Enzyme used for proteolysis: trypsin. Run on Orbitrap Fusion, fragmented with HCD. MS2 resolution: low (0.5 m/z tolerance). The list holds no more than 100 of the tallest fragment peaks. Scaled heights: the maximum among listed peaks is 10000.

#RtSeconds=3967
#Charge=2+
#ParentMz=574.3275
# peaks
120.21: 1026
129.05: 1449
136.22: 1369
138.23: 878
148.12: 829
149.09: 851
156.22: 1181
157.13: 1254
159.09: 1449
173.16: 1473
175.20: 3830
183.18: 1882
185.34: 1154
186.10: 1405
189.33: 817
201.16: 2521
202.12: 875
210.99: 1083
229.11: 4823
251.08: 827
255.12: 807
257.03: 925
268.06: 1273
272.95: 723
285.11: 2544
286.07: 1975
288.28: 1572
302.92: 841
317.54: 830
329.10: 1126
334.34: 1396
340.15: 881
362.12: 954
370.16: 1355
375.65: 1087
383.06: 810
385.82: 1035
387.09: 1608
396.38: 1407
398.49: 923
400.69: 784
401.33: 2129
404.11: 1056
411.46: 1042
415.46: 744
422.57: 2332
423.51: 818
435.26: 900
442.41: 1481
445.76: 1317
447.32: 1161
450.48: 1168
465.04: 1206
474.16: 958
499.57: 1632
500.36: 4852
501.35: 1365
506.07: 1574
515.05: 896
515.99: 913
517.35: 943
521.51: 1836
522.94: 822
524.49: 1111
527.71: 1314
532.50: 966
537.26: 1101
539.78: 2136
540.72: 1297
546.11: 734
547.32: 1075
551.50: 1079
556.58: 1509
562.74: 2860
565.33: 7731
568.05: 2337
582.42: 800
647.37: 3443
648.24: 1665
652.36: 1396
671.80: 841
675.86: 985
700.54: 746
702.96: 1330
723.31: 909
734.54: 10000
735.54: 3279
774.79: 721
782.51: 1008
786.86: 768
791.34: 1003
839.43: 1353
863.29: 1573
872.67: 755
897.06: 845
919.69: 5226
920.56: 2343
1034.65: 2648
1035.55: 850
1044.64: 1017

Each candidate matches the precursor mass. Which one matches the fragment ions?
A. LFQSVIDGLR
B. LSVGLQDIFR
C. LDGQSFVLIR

Option C, LDGQSFVLIR.

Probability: 0.99
Annotation: Imm-F 120.21; y1-H2O 157.13; y1 175.20; a2 201.16; b2 229.11; b3-H2O 268.06; y2 288.28; y3 401.33; y4 500.36; prec-H2O++ 565.33; y5 647.37; y6 734.54; y6 13C 735.54; y8 919.69; y8 13C 920.56; y9 1034.65; y9 13C 1035.55